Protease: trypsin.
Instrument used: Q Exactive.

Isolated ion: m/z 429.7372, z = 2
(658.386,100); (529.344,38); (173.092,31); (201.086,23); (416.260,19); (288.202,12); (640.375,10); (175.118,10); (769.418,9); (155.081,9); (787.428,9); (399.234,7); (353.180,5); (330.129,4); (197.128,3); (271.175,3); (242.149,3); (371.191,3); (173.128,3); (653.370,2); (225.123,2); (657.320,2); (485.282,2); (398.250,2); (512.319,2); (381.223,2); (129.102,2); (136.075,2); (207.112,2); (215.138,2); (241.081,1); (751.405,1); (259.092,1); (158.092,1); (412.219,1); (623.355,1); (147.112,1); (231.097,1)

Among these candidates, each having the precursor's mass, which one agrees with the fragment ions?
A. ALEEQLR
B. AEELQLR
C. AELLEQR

B, namely AEELQLR. Matched b and y ion counts: 4 for A, 8 for B and 4 for C.

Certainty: 99%
Assigned peaks:
658.39 y5
529.34 y4
173.09 a2
201.09 b2
416.26 y3
288.20 y2
640.38 y5-H2O
175.12 y1
769.42 y6-H2O
787.43 y6
399.23 y3-NH3
353.18 ELQ-H2O internal
330.13 b3
271.18 y2-NH3
242.15 LQ internal
371.19 ELQ internal
398.25 y3-H2O
512.32 y4-NH3
241.08 EE-H2O internal
259.09 EE internal
158.09 y1-NH3
231.10 EE-CO internal